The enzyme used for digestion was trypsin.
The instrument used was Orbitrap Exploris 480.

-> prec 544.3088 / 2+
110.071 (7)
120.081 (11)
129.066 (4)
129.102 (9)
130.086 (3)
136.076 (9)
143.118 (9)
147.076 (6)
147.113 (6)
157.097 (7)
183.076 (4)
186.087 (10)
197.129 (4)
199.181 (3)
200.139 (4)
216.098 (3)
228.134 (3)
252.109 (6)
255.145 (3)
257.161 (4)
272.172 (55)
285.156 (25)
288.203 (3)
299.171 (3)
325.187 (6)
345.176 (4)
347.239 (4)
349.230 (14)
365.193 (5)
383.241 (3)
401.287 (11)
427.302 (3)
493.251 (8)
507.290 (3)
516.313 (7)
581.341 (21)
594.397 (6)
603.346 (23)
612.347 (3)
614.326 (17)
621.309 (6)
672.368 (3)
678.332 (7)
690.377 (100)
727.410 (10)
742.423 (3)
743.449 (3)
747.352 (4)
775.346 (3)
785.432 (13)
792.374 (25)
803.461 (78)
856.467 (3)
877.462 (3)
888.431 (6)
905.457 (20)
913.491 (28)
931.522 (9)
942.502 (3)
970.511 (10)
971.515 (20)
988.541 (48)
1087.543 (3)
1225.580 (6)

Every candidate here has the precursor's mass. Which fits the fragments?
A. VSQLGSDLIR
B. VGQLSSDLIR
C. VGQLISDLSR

Answer: B (VGQLSSDLIR). Counting the matched b and y ions gives 6 for A, 11 for B and 7 for C.

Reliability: very high
Marked peaks:
m/z 129.102: a2
m/z 157.097: b2
m/z 186.087: int(GQ)
m/z 257.161: a3
m/z 285.156: b3
m/z 288.203: y2
m/z 299.171: int(GQL)
m/z 401.287: y3
m/z 516.313: y4
m/z 603.346: y5
m/z 672.368: y6-H2O
m/z 690.377: y6
m/z 803.461: y7
m/z 913.491: b9
m/z 931.522: y8
m/z 971.515: y9-NH3
m/z 988.541: y9
Likely also present: EAGITGMGGAGFPTHVK [z=3] - y1 147.113, y3 383.241, y5 581.341, y7 785.432, y8 856.467, y10 970.511